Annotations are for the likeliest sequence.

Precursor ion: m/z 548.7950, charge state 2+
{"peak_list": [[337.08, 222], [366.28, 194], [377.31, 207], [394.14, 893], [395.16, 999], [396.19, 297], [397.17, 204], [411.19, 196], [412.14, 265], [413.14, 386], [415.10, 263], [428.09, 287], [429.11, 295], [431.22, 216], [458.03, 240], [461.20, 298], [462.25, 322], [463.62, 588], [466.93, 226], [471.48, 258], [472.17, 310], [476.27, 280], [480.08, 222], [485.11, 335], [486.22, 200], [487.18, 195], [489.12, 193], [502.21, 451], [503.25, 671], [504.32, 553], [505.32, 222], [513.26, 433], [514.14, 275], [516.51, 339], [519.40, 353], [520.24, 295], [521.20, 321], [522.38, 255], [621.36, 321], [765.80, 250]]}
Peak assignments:
ion	m/z
y5	621.36
y9²⁺	513.26
b5	476.27
a4	377.31
Leading candidate: AVM[Oxidation]SAVLFSR
How sure: 90%
Not ruled out: -
Modified residues: oxidation on M3
Calculated mass: 1095.5747 Da
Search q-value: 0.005
From protein: Calcium-transporting ATPase (TCDM_06126, V5BLM1)
Protein's organism: Trypanosoma cruzi

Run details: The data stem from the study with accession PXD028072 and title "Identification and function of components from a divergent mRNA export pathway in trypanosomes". In terms of species, the sample is from Trypanosoma cruzi Dm28c. Recorded for this sample: strain: Dm28c; genotype: wild type. Digestion protease: trypsin. The instrument in this experiment was LTQ Orbitrap XL ETD. MS2 resolution: low (0.5 m/z tolerance).